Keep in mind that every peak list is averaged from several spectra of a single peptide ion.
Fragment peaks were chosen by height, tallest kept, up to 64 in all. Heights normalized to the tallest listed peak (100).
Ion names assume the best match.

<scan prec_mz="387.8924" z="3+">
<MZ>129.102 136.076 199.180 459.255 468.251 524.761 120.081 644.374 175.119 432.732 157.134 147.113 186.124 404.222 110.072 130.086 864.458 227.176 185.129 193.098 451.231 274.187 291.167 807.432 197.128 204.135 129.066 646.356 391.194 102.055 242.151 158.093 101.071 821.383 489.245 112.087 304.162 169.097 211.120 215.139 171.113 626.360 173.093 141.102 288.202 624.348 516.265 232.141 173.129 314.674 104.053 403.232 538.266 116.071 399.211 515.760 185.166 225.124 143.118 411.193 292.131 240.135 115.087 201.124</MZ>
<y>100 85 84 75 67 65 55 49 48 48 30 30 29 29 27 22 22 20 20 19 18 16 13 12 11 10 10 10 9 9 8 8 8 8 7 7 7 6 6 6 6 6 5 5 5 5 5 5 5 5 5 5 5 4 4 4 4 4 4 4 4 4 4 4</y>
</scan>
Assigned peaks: {"y1": 147.113, "y2": 204.135, "y3": 291.167, "y5": 459.255, "y7": 644.374, "y8": 807.432, "y8++": 404.222, "y9": 864.458, "y9++": 432.732, "y10++": 468.251, "b2": 227.176, "y1-H2O": 129.102, "y1-NH3": 130.086, "y2-H2O": 186.124, "y4-NH3++": 173.093, "y7-H2O": 626.360, "a2": 199.180, "int. AG-CO": 101.071, "int. AG": 129.066, "int. PA-CO": 141.102, "int. LA-CO": 157.134, "int. PA": 169.097, "int. LA": 185.129, "int. LAG": 242.151, "int. AGY": 292.131, "imm(Y)": 136.076}
Call: LLAGYGKPASGK
Estimated confidence: confident, 99%
Modified residues: none
Calculated mass: 1160.6554 Da
Matched intensity: 65%
Bond coverage: 8 of 11

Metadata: In terms of species, the sample is from Escherichia coli. These are HCD spectra.